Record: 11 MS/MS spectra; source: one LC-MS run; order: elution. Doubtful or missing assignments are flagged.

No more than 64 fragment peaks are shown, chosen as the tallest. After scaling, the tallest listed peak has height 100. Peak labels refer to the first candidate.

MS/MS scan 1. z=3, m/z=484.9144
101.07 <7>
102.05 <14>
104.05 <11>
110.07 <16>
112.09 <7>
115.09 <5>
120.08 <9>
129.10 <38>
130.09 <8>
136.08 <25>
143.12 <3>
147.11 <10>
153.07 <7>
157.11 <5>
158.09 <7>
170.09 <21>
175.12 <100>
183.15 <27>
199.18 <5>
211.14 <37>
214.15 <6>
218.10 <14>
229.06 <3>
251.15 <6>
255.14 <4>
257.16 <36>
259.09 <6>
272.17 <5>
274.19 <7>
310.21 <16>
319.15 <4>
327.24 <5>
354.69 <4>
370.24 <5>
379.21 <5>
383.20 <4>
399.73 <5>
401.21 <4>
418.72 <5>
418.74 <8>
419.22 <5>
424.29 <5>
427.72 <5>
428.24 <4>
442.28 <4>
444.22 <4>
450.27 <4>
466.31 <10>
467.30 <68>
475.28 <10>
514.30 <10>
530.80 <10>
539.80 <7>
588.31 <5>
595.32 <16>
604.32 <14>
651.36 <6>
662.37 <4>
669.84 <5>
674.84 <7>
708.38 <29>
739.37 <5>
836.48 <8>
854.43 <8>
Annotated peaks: y1 +R = 175.12, y2 +P = 272.17, y3 +T(fo) = 401.21, y4 +L = 514.30, y5 +H = 651.36, y6 +G = 708.38, y6^2 = 354.69, y7 +K = 836.48, y7^2 = 418.74, y8^2 +L = 475.28, y9^2 +E = 539.80, y10^2 +E = 604.32, y11^2 +M = 669.84, y1-H2O = 157.11, y1-NH3 = 158.09, y2-NH3 = 255.14, y3-H2O = 383.20, y9-H2O^2 = 530.80, y10-H2O^2 = 595.32, b2-NH3 = 229.06, a2 = 218.10, imm. E = 102.05, imm. M = 104.05, imm. H = 110.07, imm. R-NH3 = 112.09
Proposed sequence: NMEELKGHLT(fo)PR (probable, 90%)
Calculated monoisotopic mass: 1451.7191 Da
Error: +1.6 ppm
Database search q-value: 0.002
Protein match: Apolipoprotein A-IV (Apoa4, P06728)
Taxon: Mus musculus

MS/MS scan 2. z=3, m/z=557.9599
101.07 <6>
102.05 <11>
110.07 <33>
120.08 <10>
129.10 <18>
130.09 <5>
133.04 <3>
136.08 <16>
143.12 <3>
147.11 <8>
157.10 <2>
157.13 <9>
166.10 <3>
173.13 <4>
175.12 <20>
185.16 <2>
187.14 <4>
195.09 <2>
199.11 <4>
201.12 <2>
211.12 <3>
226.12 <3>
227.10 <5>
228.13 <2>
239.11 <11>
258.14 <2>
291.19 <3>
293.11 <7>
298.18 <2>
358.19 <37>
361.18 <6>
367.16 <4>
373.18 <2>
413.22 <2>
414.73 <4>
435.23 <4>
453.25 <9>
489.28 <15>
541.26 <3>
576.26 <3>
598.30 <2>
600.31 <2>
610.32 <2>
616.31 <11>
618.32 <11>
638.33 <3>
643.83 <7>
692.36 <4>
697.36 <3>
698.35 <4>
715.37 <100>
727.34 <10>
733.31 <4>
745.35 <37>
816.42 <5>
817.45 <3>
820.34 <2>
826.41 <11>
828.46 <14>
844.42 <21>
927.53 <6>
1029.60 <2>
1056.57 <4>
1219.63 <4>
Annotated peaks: no assignments
Proposed sequence: no peptide assigned

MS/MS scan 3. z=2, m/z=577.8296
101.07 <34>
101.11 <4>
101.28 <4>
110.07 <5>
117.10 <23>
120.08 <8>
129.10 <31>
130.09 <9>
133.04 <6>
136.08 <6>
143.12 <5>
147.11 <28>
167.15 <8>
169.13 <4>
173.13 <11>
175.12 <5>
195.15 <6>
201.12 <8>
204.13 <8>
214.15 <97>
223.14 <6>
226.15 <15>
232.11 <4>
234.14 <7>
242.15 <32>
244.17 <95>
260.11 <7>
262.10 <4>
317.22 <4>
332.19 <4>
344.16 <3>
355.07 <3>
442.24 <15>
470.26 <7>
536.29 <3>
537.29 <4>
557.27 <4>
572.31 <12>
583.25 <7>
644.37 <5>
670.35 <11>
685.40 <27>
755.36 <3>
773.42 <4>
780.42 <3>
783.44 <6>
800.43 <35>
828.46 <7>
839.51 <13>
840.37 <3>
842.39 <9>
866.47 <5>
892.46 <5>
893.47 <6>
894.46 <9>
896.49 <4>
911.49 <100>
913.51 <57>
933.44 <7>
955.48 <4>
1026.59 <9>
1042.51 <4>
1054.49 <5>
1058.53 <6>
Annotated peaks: y1 +K = 147.11, y2 +P = 244.17, y5 +GRD = 572.31, y6 +I = 685.40, y7 +D = 800.43, y8 +L = 913.51, y9 +L = 1026.59, b2 +(cam)-AL = 242.15, b4 +LD = 470.26, b8 = 911.49, y1-H2O = 129.10, y1-NH3 = 130.09, y2-H2O = 226.15, y8-NH3 = 896.49, b8-NH3 = 894.46, a1 = 101.07, a2 = 214.15, int DIGR = 442.24, imm. K = 101.11
Proposed sequence: (cam)-ALLDIGRDPK (probable, 85%)
Calculated monoisotopic mass: 1153.6455 Da
Error: -0.8 ppm
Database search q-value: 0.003

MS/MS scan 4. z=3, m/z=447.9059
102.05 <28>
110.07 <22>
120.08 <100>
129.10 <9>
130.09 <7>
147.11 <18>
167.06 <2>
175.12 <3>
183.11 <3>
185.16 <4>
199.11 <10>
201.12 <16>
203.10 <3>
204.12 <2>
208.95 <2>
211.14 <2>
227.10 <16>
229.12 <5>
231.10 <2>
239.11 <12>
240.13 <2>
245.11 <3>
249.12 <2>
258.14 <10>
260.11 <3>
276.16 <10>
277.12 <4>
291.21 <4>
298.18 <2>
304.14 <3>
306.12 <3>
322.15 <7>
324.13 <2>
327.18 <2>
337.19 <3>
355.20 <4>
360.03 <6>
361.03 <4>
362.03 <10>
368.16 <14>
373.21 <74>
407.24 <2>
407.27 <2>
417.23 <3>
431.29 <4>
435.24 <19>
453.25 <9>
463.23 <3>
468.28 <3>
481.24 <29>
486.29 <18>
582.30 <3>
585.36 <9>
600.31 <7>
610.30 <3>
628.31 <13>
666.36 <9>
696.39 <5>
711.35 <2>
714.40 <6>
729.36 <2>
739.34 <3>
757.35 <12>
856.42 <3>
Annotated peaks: y1 +K = 147.11, y2 +E = 276.16, y3 +P = 373.21, y4 +L = 486.29, y5 +V = 585.36, y6 +E = 714.40, b2 +HT = 239.11, b3 +T(fo) = 368.16, b4 +I = 481.24, b5 +F = 628.31, b6 +E = 757.35, b7 +V = 856.42, y1-H2O = 129.10, y1-NH3 = 130.09, y2-H2O = 258.14, y3-H2O = 355.20, y4-H2O = 468.28, y6-H2O = 696.39, b4-H2O = 463.23, b5-H2O = 610.30, b6-H2O = 739.34, a4 = 453.25, a5 = 600.31, a6 = 729.36, int PE-CO = 199.11, int EV-CO = 201.12, int TT(fo)-CO = 203.10, int LP = 211.14, int PE = 227.10, int EV = 229.12, int TT(fo) = 231.10, int FE-CO = 249.12, int FE = 277.12, imm. E = 102.05, imm. H = 110.07, imm. F = 120.08
Proposed sequence: HTT(fo)IFEVLPEK (likely, 75%) or (fo)-HTTIFEVLPEK (unlikely, 10%)
The site of the modification is ambiguous.

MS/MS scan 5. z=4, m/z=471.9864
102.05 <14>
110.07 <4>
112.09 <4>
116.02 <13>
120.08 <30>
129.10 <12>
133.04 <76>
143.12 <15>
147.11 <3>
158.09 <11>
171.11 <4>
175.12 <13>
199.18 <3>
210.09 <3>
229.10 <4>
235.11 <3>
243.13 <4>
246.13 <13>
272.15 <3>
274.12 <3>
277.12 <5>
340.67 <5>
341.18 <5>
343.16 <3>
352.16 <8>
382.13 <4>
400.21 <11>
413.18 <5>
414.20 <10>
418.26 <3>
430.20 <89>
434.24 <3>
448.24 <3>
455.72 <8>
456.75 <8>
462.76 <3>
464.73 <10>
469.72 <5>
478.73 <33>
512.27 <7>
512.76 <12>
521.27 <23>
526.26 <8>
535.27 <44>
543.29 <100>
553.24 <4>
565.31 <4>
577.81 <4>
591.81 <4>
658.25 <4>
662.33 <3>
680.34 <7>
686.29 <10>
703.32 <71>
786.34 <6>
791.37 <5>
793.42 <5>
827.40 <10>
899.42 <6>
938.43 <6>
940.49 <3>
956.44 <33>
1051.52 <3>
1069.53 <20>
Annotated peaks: y1 +R = 175.12, y4 +D(-h2o)GT = 430.20, y5 +L = 543.29, y5^2 = 272.15, y6 +C(cam) = 703.32, y6^2 = 352.16, b2 +GL = 171.11, b5 +KHE = 565.31, b6 +D = 680.34, b6^2 = 340.67, b7 +F = 827.40, b7^2 = 414.20, b8 +E = 956.44, b8^2 = 478.73, b9 +L = 1069.53, b9^2 = 535.27, b10^2 +L = 591.81, y1-NH3 = 158.09, y4-NH3 = 413.18, y5-NH3 = 526.26, y6-NH3 = 686.29, y6-H2O^2 = 343.16, b4-H2O = 418.26, b6-H2O = 662.33, b8-H2O = 938.43, b8-H2O^2 = 469.72, b9-H2O = 1051.52, a2 = 143.12, int EL = 243.13, int LC(cam)-CO = 246.13, int LC(cam) = 274.12, int FE = 277.12, int HED = 382.13, imm. E = 102.05, imm. H = 110.07, imm. R-NH3 = 112.09, imm. F = 120.08, imm. C(cam) = 133.04
Proposed sequence: GLKHEDFELLC(cam)LD(-h2o)GTR (likely, 65%) or GLKHEDFELLC(cam)LDGT(-h2o)R (unlikely, 20%)
The site of the modification is ambiguous.
Protein match: Inhibitor of carbonic anhydrase (Inhca, Q9DBD0)
Taxon: Mus musculus

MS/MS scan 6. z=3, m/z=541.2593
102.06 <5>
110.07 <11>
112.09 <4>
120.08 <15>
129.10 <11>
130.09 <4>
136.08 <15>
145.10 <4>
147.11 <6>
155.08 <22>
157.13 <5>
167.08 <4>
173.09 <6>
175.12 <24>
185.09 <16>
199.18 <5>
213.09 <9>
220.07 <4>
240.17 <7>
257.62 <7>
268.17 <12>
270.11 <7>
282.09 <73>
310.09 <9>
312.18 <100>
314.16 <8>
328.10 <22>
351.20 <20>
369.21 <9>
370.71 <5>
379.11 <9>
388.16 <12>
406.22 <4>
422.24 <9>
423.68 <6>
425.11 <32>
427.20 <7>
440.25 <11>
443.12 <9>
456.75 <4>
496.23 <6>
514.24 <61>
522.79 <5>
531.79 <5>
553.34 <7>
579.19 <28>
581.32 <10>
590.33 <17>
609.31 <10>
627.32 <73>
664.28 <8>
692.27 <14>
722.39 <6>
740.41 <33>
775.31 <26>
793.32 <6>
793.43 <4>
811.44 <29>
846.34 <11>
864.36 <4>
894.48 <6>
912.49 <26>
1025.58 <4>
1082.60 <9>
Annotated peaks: y1 +R = 175.12, y2 +H = 312.18, y3 +D = 427.20, y4 +S = 514.24, y4^2 = 257.62, y5 +L = 627.32, y5^2 = 314.16, y6 +L = 740.41, y6^2 = 370.71, y7 +A = 811.44, y7^2 = 406.22, y8 +T = 912.49, y8^2 = 456.75, y9 +L = 1025.58, y10 +G = 1082.60, y11^2 +P = 590.33, b3 +C(pyrocam)SP = 328.10, b4 +D = 443.12, y4-H2O = 496.23, y5-H2O = 609.31, y6-H2O = 722.39, y7-H2O = 793.43, y8-H2O = 894.48, y11-H2O^2 = 581.32, b3-H2O = 310.09, b4-H2O = 425.11, b6-H2O = 579.19, b7-H2O = 692.27, b8-H2O = 793.32, b9-H2O = 864.36, int TA-CO = 145.10, int PG = 155.08, int SP-H2O = 167.08, int TA = 173.09, int SP = 185.09, int PD = 213.09, int PGL = 268.17, int DPG = 270.11, int PGLT = 369.21, int PGLTA = 440.25, int PGLTAL = 553.34, imm. H = 110.07, imm. R-NH3 = 112.09
Proposed sequence: C(pyrocam)SPDPGLTALLSDHR (likely, 70%)

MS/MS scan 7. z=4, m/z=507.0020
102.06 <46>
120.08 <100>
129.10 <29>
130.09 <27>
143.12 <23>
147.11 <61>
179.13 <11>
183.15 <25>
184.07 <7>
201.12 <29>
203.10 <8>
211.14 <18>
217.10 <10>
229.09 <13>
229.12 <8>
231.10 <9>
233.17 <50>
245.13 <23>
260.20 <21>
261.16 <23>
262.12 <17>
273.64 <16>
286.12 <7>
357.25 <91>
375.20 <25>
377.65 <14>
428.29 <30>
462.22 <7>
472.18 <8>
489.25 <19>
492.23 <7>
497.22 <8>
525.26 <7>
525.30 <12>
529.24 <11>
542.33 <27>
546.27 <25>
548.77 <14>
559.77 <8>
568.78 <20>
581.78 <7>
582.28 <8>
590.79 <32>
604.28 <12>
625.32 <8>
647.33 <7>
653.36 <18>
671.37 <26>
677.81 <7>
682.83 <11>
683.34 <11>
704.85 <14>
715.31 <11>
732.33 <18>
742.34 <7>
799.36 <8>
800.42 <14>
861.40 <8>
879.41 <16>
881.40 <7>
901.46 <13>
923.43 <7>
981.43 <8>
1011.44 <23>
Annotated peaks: no assignments
Proposed sequence: unidentified

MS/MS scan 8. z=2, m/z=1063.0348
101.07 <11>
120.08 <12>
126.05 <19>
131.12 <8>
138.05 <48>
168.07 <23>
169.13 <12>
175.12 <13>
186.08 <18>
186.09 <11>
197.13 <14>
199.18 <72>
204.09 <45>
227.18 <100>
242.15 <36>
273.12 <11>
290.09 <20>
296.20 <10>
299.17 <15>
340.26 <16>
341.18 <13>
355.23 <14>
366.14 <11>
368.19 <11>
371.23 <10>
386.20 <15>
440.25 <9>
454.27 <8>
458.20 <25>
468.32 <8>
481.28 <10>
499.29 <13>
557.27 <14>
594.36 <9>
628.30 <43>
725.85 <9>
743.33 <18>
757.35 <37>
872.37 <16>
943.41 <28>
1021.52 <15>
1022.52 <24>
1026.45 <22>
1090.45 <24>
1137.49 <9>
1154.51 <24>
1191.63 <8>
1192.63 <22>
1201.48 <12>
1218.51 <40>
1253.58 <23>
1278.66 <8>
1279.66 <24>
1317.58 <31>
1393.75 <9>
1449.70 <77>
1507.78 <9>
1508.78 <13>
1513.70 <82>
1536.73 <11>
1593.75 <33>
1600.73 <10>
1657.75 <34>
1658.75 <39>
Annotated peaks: y1 +R = 175.12, y4 +D(-h2o)GE = 458.20, y5 +V = 557.27, y6 +A = 628.30, y7 +D = 743.33, y8 +E = 872.37, y9 +A = 943.41, y10 +M(ox) = 1090.45, y11 +Q = 1218.51, y12 +V = 1317.58, y14 +PV = 1513.70, y14^2 = 757.35, y15 +S = 1600.73, y16 +G = 1657.75, b2 +II = 227.18, b3 +L = 340.26, b4 +Q = 468.32, y10-CH4SO = 1026.45, y11-CH4SO = 1154.51, y11-NH3 = 1201.48, y12-CH4SO = 1253.58, y14-CH4SO = 1449.70, y15-CH4SO = 1536.73, y16-CH4SO = 1593.75, b6-H2O = 594.36, a2 = 199.18, int PV-CO = 169.13, int QG = 186.09, int PV = 197.13, int LQ = 242.15, int QGS = 273.12, int PVV = 296.20, int LQG = 299.17, int GSPV = 341.18, int ILQ = 355.23, int LQGS = 386.20, imm. Q = 101.07, y16+i = 1658.75
Proposed sequence: IILQGSPVVQM(ox)AEDAVD(-h2o)GER (likely, 65%) or IILQGSPVVQM(ox)AEDAVDGE(-h2o)R (unlikely, 25%)
The site of the modification is ambiguous.
Protein match: Complement C3 (C3, P01027)
Taxon: Mus musculus

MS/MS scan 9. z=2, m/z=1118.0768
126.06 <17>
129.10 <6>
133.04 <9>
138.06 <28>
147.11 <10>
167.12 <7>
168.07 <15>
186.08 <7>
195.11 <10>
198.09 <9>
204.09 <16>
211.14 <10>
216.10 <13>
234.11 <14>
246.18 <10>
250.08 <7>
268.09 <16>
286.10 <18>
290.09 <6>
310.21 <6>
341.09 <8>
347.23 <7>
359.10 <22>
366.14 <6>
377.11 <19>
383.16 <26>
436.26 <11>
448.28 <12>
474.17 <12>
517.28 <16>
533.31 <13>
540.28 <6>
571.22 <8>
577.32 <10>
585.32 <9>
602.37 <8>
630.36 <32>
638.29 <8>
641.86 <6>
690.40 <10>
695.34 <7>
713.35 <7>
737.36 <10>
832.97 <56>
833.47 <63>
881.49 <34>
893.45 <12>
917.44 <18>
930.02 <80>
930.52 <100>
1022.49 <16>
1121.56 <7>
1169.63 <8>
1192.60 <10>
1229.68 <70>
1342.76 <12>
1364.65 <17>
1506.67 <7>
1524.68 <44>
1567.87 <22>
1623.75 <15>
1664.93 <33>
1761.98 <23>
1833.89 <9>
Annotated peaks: y1 +K = 147.11, y2 +V = 246.18, y3 +T = 347.23, y4 +T = 448.28, y5 +E = 577.32, y6 +I = 690.40, y11 = 1229.68, y12 +I = 1342.76, y14 +PQ = 1567.87, y15 +P = 1664.93, y15^2 = 832.97, y16 +P = 1761.98, y16^2 = 881.49, y17^2 +P = 930.02, b3 +TS(fo)C(cam) = 377.11, b4 +P = 474.17, b5 +P = 571.22, y1-H2O = 129.10, b3-H2O = 359.10, int PPQI = 436.26, int PPPPQ = 517.28, int PPPQI = 533.31, int PNTQV = 540.28, int PPPPQI = 630.36, imm. C(cam) = 133.04, y15^2+i = 833.47, y17^2+i = 930.52
Proposed sequence: TS(fo)C(cam)PPPPQIPNTQVIETTVK (possible, 40%) or (fo)-TSC(cam)PPPPQIPNTQVIETTVK (unlikely, 35%) or T(fo)SC(cam)PPPPQIPNTQVIETTVK (unlikely, 15%)
The site of the modification is ambiguous.
Protein match: Complement factor H (Cfh, P06909)
Taxon: Mus musculus

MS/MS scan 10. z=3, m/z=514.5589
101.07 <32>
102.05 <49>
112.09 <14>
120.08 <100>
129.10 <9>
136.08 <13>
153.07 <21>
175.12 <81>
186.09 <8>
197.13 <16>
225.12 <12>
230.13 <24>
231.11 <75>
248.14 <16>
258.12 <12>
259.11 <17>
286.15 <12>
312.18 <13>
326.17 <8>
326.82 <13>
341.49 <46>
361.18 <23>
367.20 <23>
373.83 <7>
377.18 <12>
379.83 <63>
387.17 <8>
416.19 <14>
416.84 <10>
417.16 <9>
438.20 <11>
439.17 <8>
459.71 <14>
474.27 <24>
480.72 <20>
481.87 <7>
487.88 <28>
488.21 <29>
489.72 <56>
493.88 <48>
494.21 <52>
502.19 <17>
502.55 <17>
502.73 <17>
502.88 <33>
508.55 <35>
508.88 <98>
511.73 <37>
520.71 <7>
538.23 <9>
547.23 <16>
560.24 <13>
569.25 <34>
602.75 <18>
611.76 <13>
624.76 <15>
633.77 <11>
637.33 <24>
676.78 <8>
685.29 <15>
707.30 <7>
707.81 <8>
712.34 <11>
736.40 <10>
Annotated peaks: no assignments
Proposed sequence: unknown

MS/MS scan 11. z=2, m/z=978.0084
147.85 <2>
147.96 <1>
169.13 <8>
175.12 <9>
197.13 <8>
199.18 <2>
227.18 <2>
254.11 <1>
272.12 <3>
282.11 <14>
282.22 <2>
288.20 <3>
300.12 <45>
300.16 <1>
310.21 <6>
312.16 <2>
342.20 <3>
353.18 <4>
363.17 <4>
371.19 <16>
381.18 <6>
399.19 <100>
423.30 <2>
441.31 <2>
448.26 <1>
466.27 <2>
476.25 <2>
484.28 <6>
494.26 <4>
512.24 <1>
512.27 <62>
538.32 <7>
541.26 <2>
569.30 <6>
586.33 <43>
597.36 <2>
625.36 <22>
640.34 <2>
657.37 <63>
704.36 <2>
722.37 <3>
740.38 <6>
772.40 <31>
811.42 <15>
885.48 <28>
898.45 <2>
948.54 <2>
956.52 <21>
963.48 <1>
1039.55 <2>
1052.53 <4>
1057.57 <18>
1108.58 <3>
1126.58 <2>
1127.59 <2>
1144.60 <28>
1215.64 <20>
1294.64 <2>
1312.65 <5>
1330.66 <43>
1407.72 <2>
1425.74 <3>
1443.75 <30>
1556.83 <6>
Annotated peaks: y1 +R = 175.12, y2 +L = 288.20, y5 +PSN = 586.33, y6 +A = 657.37, y7 +D = 772.40, y8 +I = 885.48, y9 +A = 956.52, y10 +T = 1057.57, y11 +S = 1144.60, y12 +A = 1215.64, y13 +D = 1330.66, y14 +I = 1443.75, y14^2 = 722.37, y15 +I = 1556.83, b3 +(fo)-SSP = 300.12, b4 +V = 399.19, b5 +I = 512.27, b6 +I = 625.36, b7 +D = 740.38, b8 +A = 811.42, b9 +S = 898.45, y5-NH3 = 569.30, y6-NH3 = 640.34, y10-H2O = 1039.55, y11-H2O = 1126.58, y13-H2O = 1312.65, y14-H2O = 1425.74, b3-H2O = 282.11, b4-H2O = 381.18, b5-H2O = 494.26, b11-H2O = 1052.53, a3 = 272.12, a4 = 371.19, a5 = 484.28, a6 = 597.36, int PV-CO = 169.13, int PV = 197.13, int II-CO = 199.18, int II = 227.18, int IDA = 300.16, int PVI = 310.21, int IID = 342.20, int PVII = 423.30, int PVIID = 538.32, y11-H2O+i = 1127.59
Proposed sequence: (fo)-SSPVIIDASTAIDAPSNLR (likely, 80%)

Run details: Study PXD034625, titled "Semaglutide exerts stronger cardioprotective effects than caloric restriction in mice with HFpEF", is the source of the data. The sample derives from Mus musculus. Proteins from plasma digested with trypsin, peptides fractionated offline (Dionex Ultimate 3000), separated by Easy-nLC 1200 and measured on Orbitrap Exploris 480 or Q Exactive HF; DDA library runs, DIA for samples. Digestion was done with trypsin. For these spectra the fragmentation method was HCD.